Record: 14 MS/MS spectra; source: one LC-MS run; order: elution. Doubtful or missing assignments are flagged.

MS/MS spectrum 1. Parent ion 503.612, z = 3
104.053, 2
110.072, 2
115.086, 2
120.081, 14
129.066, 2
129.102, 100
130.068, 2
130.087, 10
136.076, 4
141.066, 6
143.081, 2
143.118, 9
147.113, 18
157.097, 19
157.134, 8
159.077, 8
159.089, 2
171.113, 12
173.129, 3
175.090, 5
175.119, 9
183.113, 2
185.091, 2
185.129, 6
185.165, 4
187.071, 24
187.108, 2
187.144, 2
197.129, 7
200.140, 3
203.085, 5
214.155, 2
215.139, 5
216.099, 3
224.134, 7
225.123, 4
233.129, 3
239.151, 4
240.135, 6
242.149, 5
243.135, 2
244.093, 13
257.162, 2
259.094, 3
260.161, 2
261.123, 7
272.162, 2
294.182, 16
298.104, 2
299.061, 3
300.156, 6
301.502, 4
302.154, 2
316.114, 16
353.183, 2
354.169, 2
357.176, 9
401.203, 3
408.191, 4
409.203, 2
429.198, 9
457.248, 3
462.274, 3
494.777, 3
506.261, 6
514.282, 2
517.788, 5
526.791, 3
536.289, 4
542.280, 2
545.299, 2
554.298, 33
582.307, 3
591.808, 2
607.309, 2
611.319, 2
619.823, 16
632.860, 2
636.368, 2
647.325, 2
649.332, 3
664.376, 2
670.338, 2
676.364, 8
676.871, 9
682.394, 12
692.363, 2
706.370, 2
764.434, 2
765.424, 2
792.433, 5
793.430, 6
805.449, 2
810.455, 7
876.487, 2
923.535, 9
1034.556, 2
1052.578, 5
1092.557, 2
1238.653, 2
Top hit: GVLGEELQKPYFK selected as M+1
Reliability: 0.99
Close rivals: none close
Peaks accounted for: y1 147.113; y2 294.182; y3 457.248; y4 554.298; y5 682.394; y6 810.455; y7 923.535; y7(2+) 462.274; y8 1052.578; y8(2+) 526.791; y10 1238.653; y10(2+) 619.823; y11(2+) 676.364; b2 157.097; y1-NH3 130.087; y4-H2O 536.289; y6-NH3 793.430; y9-H2O(2+) 582.307; y10-NH3(2+) 611.319; b10-NH3 1034.556; b10-NH3(2+) 517.788; a2 129.102; int LG-CO 143.118; int GE-CO 159.077; int LG 171.113; int GE 187.071; int LQ-CO 214.155; int EL-CO 215.139; int EL-H2O 225.123; int PY-CO 233.129; int LQ 242.149; int EL 243.135; int QK 257.162; int EE 259.094; int PY 261.123; int GEE-H2O 298.104; int LGE 300.156; int GEE 316.114; int PYF 408.191; int LGEE 429.198; F immonium 120.081; Y immonium 136.076; y11(2+) M+1 676.871

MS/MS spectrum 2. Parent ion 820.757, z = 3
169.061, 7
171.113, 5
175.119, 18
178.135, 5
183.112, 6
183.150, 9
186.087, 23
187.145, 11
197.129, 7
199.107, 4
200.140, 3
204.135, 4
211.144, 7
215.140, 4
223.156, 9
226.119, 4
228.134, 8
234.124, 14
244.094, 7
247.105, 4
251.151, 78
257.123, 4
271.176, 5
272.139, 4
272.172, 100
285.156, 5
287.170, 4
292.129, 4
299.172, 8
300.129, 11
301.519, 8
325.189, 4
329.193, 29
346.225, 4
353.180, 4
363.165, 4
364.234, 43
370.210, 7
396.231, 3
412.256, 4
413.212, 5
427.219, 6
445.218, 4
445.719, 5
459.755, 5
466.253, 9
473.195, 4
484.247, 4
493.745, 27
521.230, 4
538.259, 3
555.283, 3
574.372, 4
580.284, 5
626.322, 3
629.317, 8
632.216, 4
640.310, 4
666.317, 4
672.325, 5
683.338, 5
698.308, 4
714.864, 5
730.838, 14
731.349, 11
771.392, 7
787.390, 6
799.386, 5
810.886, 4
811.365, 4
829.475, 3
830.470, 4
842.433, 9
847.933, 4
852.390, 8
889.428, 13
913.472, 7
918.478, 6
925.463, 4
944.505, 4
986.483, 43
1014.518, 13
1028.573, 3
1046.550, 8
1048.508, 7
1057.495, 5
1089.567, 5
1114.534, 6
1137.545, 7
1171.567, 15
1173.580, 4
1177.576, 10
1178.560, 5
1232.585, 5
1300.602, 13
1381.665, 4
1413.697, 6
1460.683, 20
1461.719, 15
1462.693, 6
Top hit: LHIPITDQQLEGGAPPYYHPGR selected as M+1
Reliability: 0.99
Close rivals: none close
Peaks accounted for: y1 175.119; y3 329.193; y4 466.253; y5 629.317; y7 889.428; y7(2+) 445.218; y8 986.483; y8(2+) 493.745; y10 1114.534; y11 1171.567; y12 1300.602; y13 1413.697; y14(2+) 771.392; y19(2+) 1048.508; y21(2+) 1173.580; b2 251.151; b3 364.234; b5 574.372; b8(2+) 459.755; b9 1046.550; b3-H2O 346.225; a2 223.156; int GGA 186.087; int GAP 226.119; int EGG 244.094; int QQL 370.210; int PITD 427.219; int TDQQ 473.195; int PITDQQ 683.338; y7(2+) M+1 445.719

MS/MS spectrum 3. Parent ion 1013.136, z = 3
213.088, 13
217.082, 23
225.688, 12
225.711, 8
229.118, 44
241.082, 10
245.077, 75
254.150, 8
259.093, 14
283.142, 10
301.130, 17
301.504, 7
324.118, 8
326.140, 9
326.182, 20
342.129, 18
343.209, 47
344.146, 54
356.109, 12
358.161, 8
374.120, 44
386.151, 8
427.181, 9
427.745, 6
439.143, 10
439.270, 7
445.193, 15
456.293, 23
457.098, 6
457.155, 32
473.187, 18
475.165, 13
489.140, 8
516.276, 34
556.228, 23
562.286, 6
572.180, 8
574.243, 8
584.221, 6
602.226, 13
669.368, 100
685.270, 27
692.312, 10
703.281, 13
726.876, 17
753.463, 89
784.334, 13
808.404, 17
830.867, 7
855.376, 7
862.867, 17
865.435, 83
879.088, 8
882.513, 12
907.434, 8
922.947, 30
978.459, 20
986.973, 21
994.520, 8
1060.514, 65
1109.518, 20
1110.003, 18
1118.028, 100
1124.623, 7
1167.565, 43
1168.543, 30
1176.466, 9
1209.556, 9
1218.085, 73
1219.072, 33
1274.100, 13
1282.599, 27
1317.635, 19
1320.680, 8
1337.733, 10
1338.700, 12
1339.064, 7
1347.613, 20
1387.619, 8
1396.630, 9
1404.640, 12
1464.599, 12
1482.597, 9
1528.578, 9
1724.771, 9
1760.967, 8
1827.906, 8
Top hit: DIDEETVDFQDNYDGRNQEPTVLPAR selected as M+1
Reliability: 0.99
Close rivals: none close
Peaks accounted for: y3 343.209; y4 456.293; y7 753.463; y8 882.513; y10 1124.623; y12 1337.733; y12(2+) 669.368; y13(2+) 726.876; y14(2+) 808.404; y15(2+) 865.435; y16(2+) 922.947; y17(2+) 986.973; y18(2+) 1060.514; y19(2+) 1118.028; y20(2+) 1167.565; y21(2+) 1218.085; y22(2+) 1282.599; y24(2+) 1404.640; b2 229.118; b3 344.146; b4 473.187; b5 602.226; b6 703.281; b23(2+) 1347.613; y3-NH3 326.182; y4-NH3 439.270; y12-NH3 1320.680; y17-NH3(2+) 978.459; y19-NH3(2+) 1109.518; y21-NH3(2+) 1209.556; y22-NH3(2+) 1274.100; b3-H2O 326.140; b5-H2O 584.221; b6-H2O 685.270; b7-H2O 784.334; b23-NH3(2+) 1339.064; b24-NH3(2+) 1387.619; a4 445.193; int DE-CO 217.082; int EE-H2O 241.082; int DE 245.077; int EE 259.093; int DEE-H2O 356.109; int IDE 358.161; int DEE 374.120; int DEET 475.165

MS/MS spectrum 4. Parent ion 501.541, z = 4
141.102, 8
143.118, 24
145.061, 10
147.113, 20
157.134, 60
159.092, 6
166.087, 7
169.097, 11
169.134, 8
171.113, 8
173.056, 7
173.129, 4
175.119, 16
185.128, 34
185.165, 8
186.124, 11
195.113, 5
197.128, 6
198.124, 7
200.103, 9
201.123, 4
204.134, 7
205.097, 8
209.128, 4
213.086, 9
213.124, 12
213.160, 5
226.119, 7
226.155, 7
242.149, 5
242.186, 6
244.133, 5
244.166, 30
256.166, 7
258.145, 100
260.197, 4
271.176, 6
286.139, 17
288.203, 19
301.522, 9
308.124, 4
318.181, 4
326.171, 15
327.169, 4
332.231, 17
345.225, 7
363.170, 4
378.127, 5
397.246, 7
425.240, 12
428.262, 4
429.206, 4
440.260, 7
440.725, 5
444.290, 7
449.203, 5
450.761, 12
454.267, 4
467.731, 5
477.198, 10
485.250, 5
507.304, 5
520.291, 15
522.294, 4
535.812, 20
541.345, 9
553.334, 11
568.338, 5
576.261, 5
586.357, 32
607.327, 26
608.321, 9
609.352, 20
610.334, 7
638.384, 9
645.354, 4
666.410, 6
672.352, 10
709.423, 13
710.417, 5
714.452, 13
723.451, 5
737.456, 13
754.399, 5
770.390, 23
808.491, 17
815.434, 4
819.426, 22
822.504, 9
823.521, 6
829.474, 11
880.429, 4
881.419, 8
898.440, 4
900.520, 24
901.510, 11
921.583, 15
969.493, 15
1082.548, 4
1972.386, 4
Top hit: IAALKPDLVIAQYSGMK(cam)K
Reliability: 0.60
Close rivals: IAALKPDLVIAQYSGMKK(cam) (0.10)
Peaks accounted for for the leading candidate: y1 147.113; y2 332.231; y4 520.291; y5 607.327; y6 770.390; y7 898.440; y8 969.493; y8(2+) 485.250; y9 1082.548; b2 185.128; b3 256.166; b7 709.423; b8 822.504; b9 921.583; y7-H2O 880.429; y7-NH3 881.419; y7-H2O(2+) 440.725; y16-NH3(2+) 901.510; a2 157.134; int YSG 308.124; int PDL 326.171; int AQY 363.170; int PDLV 425.240; int LKPD 454.267

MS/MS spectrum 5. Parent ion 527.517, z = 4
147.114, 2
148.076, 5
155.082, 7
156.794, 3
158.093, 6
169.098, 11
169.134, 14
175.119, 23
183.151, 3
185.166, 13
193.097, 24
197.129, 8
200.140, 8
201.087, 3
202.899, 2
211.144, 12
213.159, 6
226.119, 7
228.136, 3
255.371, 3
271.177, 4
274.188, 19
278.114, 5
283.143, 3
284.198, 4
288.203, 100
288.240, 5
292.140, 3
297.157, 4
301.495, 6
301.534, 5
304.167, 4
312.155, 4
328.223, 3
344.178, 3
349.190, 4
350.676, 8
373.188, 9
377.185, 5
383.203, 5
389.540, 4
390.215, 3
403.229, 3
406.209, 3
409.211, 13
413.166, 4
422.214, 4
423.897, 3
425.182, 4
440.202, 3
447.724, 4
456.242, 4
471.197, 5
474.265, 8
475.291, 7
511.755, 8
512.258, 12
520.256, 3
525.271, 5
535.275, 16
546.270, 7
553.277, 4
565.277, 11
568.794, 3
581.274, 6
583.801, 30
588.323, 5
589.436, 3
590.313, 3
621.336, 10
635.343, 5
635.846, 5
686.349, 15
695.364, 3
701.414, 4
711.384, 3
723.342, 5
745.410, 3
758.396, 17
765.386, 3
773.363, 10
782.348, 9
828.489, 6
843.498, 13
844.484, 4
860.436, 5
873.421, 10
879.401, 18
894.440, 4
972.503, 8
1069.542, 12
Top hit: (cam)-YKGGYFPAPPVDHFADLR
Reliability: 0.70
Close rivals: YK(cam)GGYFPAPPVDHFADLR (0.05)
Peaks accounted for for the leading candidate: y1 175.119; y2 288.203; y3 403.229; y4 474.265; y5 621.336; y6 758.396; y7 873.421; y9 1069.542; y9(2+) 535.275; y10(2+) 583.801; y10(3+) 389.540; b2 349.190; b3 406.209; b6 773.363; y1-NH3 158.093; y2-NH3 271.177; a1 193.097; int PA 169.098; int PV-CO 169.134; int PV 197.129; int GGY 278.114; int PVD 312.155; int PPVD 409.211; int GGYF 425.182; int DHFA 471.197; int PPVDH 546.270

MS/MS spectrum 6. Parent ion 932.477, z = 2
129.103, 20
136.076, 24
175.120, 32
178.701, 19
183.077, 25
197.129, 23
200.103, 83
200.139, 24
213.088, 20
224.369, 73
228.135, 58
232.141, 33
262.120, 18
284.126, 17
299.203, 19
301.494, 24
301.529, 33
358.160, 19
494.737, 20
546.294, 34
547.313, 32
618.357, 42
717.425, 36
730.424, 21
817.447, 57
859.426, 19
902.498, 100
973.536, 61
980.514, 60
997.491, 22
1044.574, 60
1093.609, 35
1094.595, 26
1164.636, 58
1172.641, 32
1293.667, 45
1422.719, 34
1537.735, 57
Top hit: GGIVDEEALYSALK(cam)EGR
Reliability: 0.60
Close rivals: GGIVDEEALYSALKE(cam)GR (0.15)
Peaks accounted for for the leading candidate: y1 175.120; y2 232.141; y4 546.294; y6 730.424; y7 817.447; y8 980.514; y9 1093.609; y9(2+) 547.313; y10 1164.636; y11 1293.667; y12 1422.719; y13 1537.735; b3 228.135; a3 200.139; Y immonium 136.076

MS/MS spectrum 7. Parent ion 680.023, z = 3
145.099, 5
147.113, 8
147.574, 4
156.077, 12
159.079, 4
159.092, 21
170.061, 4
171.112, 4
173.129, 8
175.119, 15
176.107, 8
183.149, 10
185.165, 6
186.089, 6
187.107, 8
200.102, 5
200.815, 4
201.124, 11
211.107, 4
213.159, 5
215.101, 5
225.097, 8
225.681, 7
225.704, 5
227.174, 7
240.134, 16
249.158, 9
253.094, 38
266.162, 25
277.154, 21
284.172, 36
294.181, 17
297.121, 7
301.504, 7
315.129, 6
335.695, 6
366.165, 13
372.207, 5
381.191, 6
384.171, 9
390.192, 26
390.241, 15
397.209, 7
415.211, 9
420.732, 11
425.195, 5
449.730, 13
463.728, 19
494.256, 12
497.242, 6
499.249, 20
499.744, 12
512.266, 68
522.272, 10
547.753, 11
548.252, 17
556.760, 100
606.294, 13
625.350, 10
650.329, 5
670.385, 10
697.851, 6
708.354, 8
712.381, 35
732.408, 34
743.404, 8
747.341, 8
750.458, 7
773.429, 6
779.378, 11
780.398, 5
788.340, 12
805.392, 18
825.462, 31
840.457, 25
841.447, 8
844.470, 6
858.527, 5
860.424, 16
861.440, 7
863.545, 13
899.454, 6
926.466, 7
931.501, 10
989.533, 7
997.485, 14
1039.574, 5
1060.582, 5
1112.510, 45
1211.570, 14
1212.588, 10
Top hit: DHLRQEFADVLSLPMHK selected as M+2
Reliability: 0.99
Close rivals: none close
Peaks accounted for: y1 147.113; y2 284.172; y3 415.211; y4 512.266; y5 625.350; y6 712.381; y7 825.462; y9 1039.574; b2 253.094; b4 522.272; b5 650.329; b6 779.378; b6(2+) 390.192; b7(2+) 463.728; b8 997.485; b8(2+) 499.249; b9 1112.510; b9(2+) 556.760; b10 1211.570; b10(2+) 606.294; y2-H2O 266.162; y4-H2O 494.256; b6-H2O(2+) 381.191; b9-H2O(2+) 547.753; b9-NH3(2+) 548.252; a2 225.097; int LS-CO 173.129; int VL-CO 185.165; int DV-CO 187.107; int LS 201.124; int VL 213.159; int DV 215.101

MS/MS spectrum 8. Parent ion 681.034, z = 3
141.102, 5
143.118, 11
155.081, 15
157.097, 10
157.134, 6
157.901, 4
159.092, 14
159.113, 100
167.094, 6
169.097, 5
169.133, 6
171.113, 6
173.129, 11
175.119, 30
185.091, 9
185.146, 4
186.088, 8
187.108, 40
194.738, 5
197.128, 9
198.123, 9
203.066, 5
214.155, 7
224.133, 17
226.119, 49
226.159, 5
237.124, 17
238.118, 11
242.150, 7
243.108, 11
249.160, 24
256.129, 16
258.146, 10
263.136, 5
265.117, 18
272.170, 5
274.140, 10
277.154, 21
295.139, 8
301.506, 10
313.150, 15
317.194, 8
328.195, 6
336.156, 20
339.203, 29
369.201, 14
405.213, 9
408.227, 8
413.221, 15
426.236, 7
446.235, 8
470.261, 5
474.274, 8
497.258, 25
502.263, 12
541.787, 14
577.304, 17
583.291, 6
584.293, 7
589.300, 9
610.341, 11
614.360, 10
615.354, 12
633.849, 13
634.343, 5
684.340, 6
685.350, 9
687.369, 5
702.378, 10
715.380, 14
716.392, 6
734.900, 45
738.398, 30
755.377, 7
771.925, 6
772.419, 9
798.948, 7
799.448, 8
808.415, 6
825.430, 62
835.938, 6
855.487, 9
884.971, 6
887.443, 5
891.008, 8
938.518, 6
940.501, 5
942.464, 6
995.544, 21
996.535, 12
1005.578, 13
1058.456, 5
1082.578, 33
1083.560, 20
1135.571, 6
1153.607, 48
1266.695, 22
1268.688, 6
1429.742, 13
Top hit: SVSPQLYIASGISGAIQH(cam)R
Reliability: 0.90
Close rivals: none close
Peaks accounted for: y1 175.119; y2 369.201; y3 497.258; y4 610.341; y6 738.398; y7 825.430; y7(2+) 413.221; y8 938.518; y9 995.544; y10 1082.578; y10(2+) 541.787; y11 1153.607; y11(2+) 577.304; y12 1266.695; y12(2+) 633.849; y13 1429.742; y13(2+) 715.380; y14(2+) 771.925; y15(2+) 835.938; b2 187.108; b3 274.140; y7-NH3 808.415; b2-H2O 169.097; b3-H2O 256.129; a2 159.113; int GI-CO 143.118; int SP-CO 157.097; int GI 171.113; int SP 185.091; int PQ-CO 198.123; int QL-CO 214.155; int PQ 226.119; int QL 242.150; int LY-CO 249.160; int SGI 258.146; int LY 277.154; int SPQ-H2O 295.139; int SPQ 313.150; int PQL 339.203; int QLY 405.213; int SPQL 426.236; int PQLY 502.263; int PQLYI 615.354

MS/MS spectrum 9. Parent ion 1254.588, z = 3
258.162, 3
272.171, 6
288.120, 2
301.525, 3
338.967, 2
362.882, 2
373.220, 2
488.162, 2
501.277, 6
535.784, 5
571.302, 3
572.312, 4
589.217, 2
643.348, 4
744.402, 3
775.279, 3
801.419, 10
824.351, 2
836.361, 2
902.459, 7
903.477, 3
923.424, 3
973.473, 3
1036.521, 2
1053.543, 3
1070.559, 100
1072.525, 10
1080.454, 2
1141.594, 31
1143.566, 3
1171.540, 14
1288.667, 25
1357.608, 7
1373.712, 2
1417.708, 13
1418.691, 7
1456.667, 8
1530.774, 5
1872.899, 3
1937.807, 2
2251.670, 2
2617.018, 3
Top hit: TFSADGEQHVVWVTDAEGDDALEFAPATGTAAGATPR selected as M+1
Reliability: 0.90
Close rivals: none close
Peaks accounted for: y2 272.171; y3 373.220; y5 501.277; y6 572.312; y7 643.348; y8 744.402; y9 801.419; y10 902.459; y12 1070.559; y12(2+) 535.784; y13 1141.594; y13(2+) 571.302; y14 1288.667; y15 1417.708; y16 1530.774; b11 1171.540; b12 1357.608; b13 1456.667; b20(2+) 1080.454; y12-NH3 1053.543; int TDA 288.120

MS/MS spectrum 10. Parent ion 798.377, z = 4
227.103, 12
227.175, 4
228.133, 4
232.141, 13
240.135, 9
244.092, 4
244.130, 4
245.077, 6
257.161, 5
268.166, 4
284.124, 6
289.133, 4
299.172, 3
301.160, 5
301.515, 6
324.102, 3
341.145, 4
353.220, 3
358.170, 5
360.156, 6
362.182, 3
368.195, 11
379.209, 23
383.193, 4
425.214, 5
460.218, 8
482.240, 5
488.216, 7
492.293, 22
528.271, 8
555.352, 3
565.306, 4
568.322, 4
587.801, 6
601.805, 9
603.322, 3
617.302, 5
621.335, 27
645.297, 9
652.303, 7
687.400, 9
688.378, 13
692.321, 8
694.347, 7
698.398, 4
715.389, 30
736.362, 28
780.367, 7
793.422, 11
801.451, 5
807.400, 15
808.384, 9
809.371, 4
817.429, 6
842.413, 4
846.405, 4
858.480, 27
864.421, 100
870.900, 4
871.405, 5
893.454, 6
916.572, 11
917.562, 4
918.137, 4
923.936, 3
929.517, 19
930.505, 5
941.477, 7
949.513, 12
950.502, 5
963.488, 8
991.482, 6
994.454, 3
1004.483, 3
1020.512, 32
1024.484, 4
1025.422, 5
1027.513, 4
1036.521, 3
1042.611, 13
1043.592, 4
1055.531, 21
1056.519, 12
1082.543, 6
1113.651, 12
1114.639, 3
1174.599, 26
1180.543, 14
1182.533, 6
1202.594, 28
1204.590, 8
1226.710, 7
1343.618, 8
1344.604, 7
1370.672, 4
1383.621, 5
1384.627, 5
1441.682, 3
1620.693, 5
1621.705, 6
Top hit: GSRPLGFPEGGFPAAQGGYYC(cam)GVGADEIFGR selected as M+1
Reliability: 0.98
Close rivals: none close
Peaks accounted for: y2 232.141; y3 379.209; y4 492.293; y5 621.335; y6 736.362; y7 807.400; y8 864.421; y9 963.488; y10 1020.512; y11 1180.543; y12 1343.618; y15 1620.693; y19(2+) 994.454; b3 301.160; b6 568.322; b7 715.389; b9 941.477; b11 1055.531; b11(2+) 528.271; b12 1202.594; b12(2+) 601.805; b14 1370.672; b18(2+) 842.413; b19(2+) 923.936; y3-NH3 362.182; y5-H2O 603.322; y8-H2O 846.405; a12 1174.599; int PE 227.103; int VGA 228.133; int PAA 240.135; int EGG 244.092; int DE 245.077; int PLG 268.166; int PEG 284.124; int YC(cam) 324.102; int PEGG 341.145; int PAAQ 368.195; int PAAQG 425.214; int PEGGF 488.216; y15 M+1 1621.705

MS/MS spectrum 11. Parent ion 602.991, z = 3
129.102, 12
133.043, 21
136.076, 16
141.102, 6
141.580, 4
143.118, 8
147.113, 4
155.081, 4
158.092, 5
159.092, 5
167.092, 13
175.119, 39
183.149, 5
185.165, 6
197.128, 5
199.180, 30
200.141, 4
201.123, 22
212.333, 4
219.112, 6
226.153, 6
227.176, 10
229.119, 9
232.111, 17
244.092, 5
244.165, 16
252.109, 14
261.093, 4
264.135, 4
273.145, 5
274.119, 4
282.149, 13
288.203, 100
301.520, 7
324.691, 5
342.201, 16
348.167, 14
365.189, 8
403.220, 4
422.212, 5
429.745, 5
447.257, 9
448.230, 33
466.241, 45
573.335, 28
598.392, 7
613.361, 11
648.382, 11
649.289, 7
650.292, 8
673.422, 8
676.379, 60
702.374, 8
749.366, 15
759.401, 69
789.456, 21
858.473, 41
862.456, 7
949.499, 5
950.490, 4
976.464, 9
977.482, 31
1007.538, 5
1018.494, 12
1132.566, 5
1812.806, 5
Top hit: (cam)-HGLTPILC(cam)VGEGLDIR
Reliability: 0.65
Close rivals: H(cam)GLTPILC(cam)VGEGLDIR (0.10)
Peaks accounted for for the leading candidate: y1 175.119; y2 288.203; y5 573.335; y6 702.374; y7 759.401; y8 858.473; y8(2+) 429.745; y9 1018.494; b2 252.109; b3 365.189; b4 466.241; b5(2+) 282.149; b6 676.379; b7 789.456; b8 949.499; y1-NH3 158.092; b4-H2O 448.230; b5-H2O(2+) 273.145; a1 167.092; a6 648.382; int IL-CO 199.180; int LD-CO 201.123; int IL 227.176; int LD 229.119; int GEG 244.092; int LDI 342.201; C(cam) immonium 133.043

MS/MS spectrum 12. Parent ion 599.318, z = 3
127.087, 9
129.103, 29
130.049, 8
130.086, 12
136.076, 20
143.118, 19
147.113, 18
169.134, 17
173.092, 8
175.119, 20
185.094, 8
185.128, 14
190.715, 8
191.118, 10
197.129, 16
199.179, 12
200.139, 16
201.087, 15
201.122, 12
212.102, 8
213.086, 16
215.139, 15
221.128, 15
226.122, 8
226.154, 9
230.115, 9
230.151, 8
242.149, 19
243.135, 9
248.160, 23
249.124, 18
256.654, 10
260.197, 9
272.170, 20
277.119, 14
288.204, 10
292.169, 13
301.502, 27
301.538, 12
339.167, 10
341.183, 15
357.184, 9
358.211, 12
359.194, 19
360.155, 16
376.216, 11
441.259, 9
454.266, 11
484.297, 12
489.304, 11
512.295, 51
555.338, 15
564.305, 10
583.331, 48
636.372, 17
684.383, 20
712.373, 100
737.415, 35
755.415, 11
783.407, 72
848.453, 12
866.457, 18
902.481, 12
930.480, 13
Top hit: (cam)-RLNAAEAFETFLQTK
Reliability: 0.70
Close rivals: none close
Peaks accounted for: y1 147.113; y2 248.160; y3 376.216; y4 489.304; y5 636.372; y6 737.415; y7 866.457; b3 441.259; b3(2+) 221.128; b4 512.295; b4(2+) 256.654; b5 583.331; b5(2+) 292.169; b6 712.373; b7 783.407; b8 930.480; y1-H2O 129.103; y1-NH3 130.086; y2-H2O 230.151; y3-H2O 358.211; y3-NH3 359.194; y7-H2O 848.453; a4 484.297; a5 555.338; a6 684.383; a7 755.415; a8 902.481; int AE-CO 173.092; int AE 201.087; int QT-H2O 212.102; int QT 230.115; int LQ 242.149; int TF 249.124; int FE 277.119

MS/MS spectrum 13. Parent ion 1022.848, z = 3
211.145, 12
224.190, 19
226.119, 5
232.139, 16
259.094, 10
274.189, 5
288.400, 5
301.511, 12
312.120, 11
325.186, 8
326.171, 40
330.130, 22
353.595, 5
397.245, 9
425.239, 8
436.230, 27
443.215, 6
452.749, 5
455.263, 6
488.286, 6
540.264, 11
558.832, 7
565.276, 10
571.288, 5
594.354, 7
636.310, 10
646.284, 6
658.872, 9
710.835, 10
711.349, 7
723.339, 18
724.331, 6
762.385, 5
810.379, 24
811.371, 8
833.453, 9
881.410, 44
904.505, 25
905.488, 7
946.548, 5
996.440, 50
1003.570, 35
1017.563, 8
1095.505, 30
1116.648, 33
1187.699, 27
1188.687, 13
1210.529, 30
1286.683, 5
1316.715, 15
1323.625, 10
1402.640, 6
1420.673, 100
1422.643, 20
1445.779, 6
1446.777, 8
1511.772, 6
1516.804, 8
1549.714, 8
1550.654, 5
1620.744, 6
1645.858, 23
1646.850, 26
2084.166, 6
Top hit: VAIGNLAHQVLAEEAEPLDVDASSAEGFGR selected as M+1
Reliability: 0.99
Close rivals: none close
Peaks accounted for: y2 232.139; y4 436.230; y5 565.276; y6 636.310; y7 723.339; y8 810.379; y9 881.410; y10 996.440; y11 1095.505; y12 1210.529; y13 1323.625; y14 1420.673; y14(2+) 710.835; y15 1549.714; y16 1620.744; b5 455.263; b9 904.505; b9(2+) 452.749; b10 1003.570; b11 1116.648; b11(2+) 558.832; b12 1187.699; b12(2+) 594.354; b13 1316.715; b13(2+) 658.872; b14 1445.779; b15 1516.804; b16 1645.858; y14-H2O 1402.640; int PL 211.145; int EE 259.094; int AEE-H2O 312.120; int PLD 326.171; int AEE 330.130; int PLDV 425.239; int LAEE 443.215; int PLDVD 540.264; b14 M+1 1446.777; b16 M+1 1646.850

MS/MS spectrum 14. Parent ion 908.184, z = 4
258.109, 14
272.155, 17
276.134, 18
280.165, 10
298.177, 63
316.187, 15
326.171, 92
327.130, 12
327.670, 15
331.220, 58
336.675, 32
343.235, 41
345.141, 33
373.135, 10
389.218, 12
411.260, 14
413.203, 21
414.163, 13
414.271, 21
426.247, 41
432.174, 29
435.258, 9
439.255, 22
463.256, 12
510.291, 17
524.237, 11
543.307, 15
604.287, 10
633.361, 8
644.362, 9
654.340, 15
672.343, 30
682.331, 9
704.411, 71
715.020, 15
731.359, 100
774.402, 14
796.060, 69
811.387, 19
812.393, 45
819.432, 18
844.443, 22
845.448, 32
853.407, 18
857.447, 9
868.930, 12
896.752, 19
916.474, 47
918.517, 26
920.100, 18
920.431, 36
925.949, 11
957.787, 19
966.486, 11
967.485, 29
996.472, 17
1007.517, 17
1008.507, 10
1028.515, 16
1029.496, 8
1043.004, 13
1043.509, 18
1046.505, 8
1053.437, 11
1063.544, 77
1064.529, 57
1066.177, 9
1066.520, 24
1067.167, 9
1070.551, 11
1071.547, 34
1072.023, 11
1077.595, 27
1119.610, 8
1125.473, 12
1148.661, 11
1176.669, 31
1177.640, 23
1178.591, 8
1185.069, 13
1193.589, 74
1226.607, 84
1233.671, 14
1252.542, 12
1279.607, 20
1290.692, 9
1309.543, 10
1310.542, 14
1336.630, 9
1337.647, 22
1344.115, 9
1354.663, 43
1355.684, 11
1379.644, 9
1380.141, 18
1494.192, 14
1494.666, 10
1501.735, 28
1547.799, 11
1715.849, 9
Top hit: SEQSPLDLAEGDPFGPHNLPYGVFTTADEPDRR selected as M+2
Reliability: 0.99
Close rivals: none close
Peaks accounted for: y2 331.220; y4 543.307; y4(2+) 272.155; y5 672.343; y5(2+) 336.675; y10(2+) 604.287; y12(2+) 682.331; y14(2+) 812.393; y15(2+) 868.930; y16(2+) 925.949; y18(2+) 1043.004; y21(2+) 1193.589; y21(3+) 796.060; y23(2+) 1279.607; y23(3+) 853.407; y24(2+) 1344.115; y25(2+) 1379.644; y25(3+) 920.100; y26(3+) 957.787; y29(3+) 1066.177; b3 345.141; b4 432.174; y5-H2O 654.340; y5-H2O(2+) 327.670; y21-NH3(2+) 1185.069; b3-H2O 327.130; b4-H2O 414.163; int AEG 258.109; int SPL-H2O 280.165; int SPL 298.177; int PLD 326.171; int AEGD 373.135; int SPLD 413.203; int PLDL 439.255; int PLDLA 510.291; y25(3+) M+1 920.431; y18(2+) M+1 1043.509; y29(3+) M+1 1066.520; y25(2+) M+1 1380.141

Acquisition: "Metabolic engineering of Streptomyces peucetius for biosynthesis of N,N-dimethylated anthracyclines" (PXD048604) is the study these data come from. Sample origin: Streptomyces peucetius subsp. caesius. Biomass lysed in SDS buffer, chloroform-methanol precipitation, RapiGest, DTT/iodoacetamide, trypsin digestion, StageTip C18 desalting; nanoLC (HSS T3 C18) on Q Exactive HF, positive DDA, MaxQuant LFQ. The sample was digested using trypsin. The instrument was Q Exactive HF, and the fragmentation method was HCD.